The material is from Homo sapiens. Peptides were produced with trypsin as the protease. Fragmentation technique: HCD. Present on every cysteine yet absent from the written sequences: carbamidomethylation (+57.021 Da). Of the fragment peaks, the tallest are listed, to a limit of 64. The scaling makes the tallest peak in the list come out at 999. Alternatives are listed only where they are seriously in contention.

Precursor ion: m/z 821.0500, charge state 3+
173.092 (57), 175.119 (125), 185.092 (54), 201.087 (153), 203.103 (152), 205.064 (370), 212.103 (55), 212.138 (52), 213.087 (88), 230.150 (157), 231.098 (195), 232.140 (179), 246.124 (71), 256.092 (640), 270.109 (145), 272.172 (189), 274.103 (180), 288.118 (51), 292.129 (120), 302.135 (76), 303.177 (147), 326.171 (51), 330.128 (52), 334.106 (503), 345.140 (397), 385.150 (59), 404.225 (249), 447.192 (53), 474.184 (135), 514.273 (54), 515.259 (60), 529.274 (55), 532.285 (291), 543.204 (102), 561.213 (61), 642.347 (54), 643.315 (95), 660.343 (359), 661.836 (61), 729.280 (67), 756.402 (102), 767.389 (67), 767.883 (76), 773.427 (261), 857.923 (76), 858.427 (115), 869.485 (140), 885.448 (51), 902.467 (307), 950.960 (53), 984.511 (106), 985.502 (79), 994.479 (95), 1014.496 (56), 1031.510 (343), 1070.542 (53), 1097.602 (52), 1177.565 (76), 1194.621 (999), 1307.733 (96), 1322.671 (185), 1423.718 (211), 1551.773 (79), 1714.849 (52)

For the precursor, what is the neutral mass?
Result 2460.128 Da; calc: (m/z − 1.00728) × 3.

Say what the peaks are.
- 175.119: y1 +R
- 232.140: y2 +G
- 303.177: y3 +A
- 404.225: y4 +T
- 532.285: y5 +Q
- 660.343: y6 +Q
- 773.427: y7 +L
- 902.467: y8 +E
- 1031.510: y9 +E
- 1322.671: y11 +KY
- 661.836: y11 2+
- 1423.718: y12 +T
- 1551.773: y13 +Q
- 1714.849: y14 +Y
- 857.923: y14 2+
- 950.960: y15 2+ +W
- 994.479: y16 2+ +S
- 274.103: b2 +[+43.0058]-TE
- 345.140: b3 +A
- 474.184: b4 +E
- 561.213: b5 +S
- 514.273: y5-H2O
- 515.259: y5-NH3
- 643.315: y6-NH3
- 756.402: y7-NH3
- 885.448: y8-NH3
- 767.389: y13-H2O 2+
- 767.883: y13-NH3 2+
- 256.092: b2-H2O
- 543.204: b5-H2O
- 729.280: b6-H2O
- 173.092: int TA
- 201.087: int EA
- 212.138: int TK-H2O
- 230.150: int TK
- 270.109: int AES-H2O
- 288.118: int AES
- 292.129: int YQ
- 330.128: int EAE
- 858.427: y14 2+ isotope

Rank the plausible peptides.
[+43.0058]-TEAESWYQTKYEELQQTAGR [0.99]

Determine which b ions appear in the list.
b2, b3, b4 and b5.

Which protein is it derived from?
Keratin, type II cytoskeletal 5 (KRT5, P13647), residues 355 to 374.

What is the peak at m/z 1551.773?
What appears at m/z 1551.773 is y13, namely the last 13 residues (QTKYEELQQTAGR), charge 1+.

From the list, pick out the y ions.
y1, y2, y3, y4, y5, y6, y7, y8, y9, y11, y12, y13, y14, y15 and y16.